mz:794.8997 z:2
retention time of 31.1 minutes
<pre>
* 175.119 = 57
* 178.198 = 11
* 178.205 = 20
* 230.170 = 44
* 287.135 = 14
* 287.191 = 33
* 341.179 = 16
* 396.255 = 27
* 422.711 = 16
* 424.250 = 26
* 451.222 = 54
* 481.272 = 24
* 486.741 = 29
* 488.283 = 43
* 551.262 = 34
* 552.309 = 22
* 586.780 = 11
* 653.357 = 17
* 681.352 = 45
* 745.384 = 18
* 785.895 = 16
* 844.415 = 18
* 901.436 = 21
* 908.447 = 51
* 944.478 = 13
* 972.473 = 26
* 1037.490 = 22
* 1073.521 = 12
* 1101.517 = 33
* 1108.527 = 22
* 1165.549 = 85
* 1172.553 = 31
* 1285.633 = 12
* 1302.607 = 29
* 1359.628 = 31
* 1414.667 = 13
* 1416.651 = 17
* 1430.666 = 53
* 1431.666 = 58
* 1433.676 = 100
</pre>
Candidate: (+229.16)-GHGAEYGAEALER
Match confidence: high, 99%
Molecular formula: C65[13C]4H106N19[15N]O23
Monoisotopic mass: 1587.7844 Da
Cleavages seen: 12 of 12
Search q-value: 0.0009
Measured neutral mass: 1587.785 Da
Specificity: one end was not made by the enzyme
Stretches of unproven order: none
Annotated peaks: {"175.119": "y1", "230.170": "cleaved tag", "287.135": "y2-NH3", "287.191": "b1", "396.255": "a2", "422.711": "b6 2+", "424.250": "b2", "451.222": "b7 2+", "481.272": "b3", "486.741": "b8 2+", "488.283": "y4", "551.262": "b9 2+", "552.309": "b4", "586.780": "b10 2+", "653.357": "a5", "681.352": "b5", "745.384": "y7", "785.895": "p-H2O 2+", "844.415": "b6", "901.436": "b7", "908.447": "y8", "944.478": "a8", "972.473": "b8", "1037.490": "y9", "1073.521": "a9", "1101.517": "b9", "1108.527": "y10", "1165.549": "y11", "1172.553": "b10", "1285.633": "b11", "1302.607": "y12", "1414.667": "b12"}

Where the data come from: Sample organism: Mus musculus. Recorded for this sample: run type: fraction series; material: liver; genotype: Hlcs floxed; time: 24 h fasted; tmt mix: eGFP-injected control and iCre-injected Hlcs liver knockout; fraction: 3. Proteolysis: trypsin. Instrument used: Orbitrap Fusion Lumos. Fragmentation used: HCD.